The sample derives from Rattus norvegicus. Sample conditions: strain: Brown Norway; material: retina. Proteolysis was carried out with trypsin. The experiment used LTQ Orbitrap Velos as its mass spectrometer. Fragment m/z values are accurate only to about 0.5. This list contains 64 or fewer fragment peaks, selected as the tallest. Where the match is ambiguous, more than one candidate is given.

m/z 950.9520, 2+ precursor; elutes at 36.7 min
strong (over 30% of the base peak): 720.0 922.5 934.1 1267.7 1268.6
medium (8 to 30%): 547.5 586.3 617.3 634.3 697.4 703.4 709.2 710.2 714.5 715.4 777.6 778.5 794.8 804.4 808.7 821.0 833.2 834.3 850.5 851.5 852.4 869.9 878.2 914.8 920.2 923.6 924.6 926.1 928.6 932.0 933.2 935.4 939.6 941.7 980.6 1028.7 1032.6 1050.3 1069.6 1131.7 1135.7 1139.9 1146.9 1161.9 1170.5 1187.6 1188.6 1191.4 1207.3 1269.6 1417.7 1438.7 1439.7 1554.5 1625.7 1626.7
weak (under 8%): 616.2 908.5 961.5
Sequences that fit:
  SFLDGNPTFAHQYFEK | almost certain
PTMs: none | Monoisotopic mass: 1899.8792 Da | Bonds covered: 10 of 15 | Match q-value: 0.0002 | Organism: Rattus norvegicus | Precursor neutral mass: 1899.889 Da
Fragment ions: 1267.7 [y10]; 1268.6 [y10 isotope]; 720.0 [y12++]; 922.5 [y7]; 777.6 [y13++]; 851.5 [y6]; 634.3 [b6]; 1069.6 [y8]; 1438.7 [y12]; 923.6 [y7 isotope]; 852.4 [y6 isotope]; 804.4 [a8 or b14-H2O++]; 586.3 [y4]; 617.3 [b6-NH3]; 1170.5 [y9]; 1626.7 [b14 isotope]; 1032.6 [b10-H2O]; 1439.7 [y12 isotope]; 714.5 [y5]; 1625.7 [b14]; 1187.6 [b11]; 703.4 [a7]; 616.2 [b6-H2O]; 961.5 [b9-H2O]